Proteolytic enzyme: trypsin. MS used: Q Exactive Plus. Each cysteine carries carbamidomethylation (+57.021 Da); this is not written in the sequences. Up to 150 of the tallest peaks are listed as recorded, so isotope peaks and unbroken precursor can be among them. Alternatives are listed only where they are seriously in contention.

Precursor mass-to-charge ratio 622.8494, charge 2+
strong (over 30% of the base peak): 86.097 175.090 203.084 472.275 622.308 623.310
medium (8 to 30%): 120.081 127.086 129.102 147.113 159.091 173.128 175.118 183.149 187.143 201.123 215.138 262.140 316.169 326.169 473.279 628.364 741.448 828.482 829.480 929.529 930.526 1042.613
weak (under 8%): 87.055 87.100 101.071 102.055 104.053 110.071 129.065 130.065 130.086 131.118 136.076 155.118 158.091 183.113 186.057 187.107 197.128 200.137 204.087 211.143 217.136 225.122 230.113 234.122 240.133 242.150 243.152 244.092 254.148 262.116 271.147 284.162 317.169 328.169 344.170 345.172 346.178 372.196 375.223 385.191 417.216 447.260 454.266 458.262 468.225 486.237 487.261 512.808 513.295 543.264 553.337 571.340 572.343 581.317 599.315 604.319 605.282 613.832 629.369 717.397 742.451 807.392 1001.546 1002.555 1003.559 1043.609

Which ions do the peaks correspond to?
472.275 is y_4 | 86.097 is L/I immonium | 203.084 is b_2 | 175.090 is a_2 | 628.364 is y_6 | 929.529 is y_9 | 828.482 is y_8 | 473.279 is y_4 iso1 | 930.526 is y_9 iso1 | 741.448 is y_7 | 326.169 is int. PLD | 1042.613 is y_10 | 129.102 is y_1-H2O | 173.128 is int. SI-CO | 316.169 is b_3 | 215.138 is int. LT | 262.140 is y_2 | 183.149 is int. PL-CO | 829.480 is y_8 iso1 | 201.123 is int. SI | 147.113 is y_1 | 187.143 is int. LT-CO | 629.369 is y_6 iso1 | 742.451 is y_7 iso1 | 417.216 is b_4 | 571.340 is y_5 | 454.266 is y_4-H2O | 211.143 is int. PL | 486.237 is b_5-H2O | 1043.609 is y_10 iso1 | 512.808 is y_10-H2O 2+ | 204.087 is b_2 iso1 | 130.086 is y_1-NH3 | 346.178 is int. MLT | 317.169 is b_3 iso1 | 375.223 is y_3 | 197.128 is int. VP | 104.053 is M immonium | 572.343 is y_5 iso1 | 254.148 is int. GVP | 87.100 is L/I immonium iso1 | 183.113 is int. SI-H2O | 513.295 is y_10-NH3 2+ | 599.315 is b_6-H2O | 328.169 is int. MLT-H2O | 553.337 is y_5-H2O

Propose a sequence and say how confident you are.
1) AMLTSIGVPLDK	0.99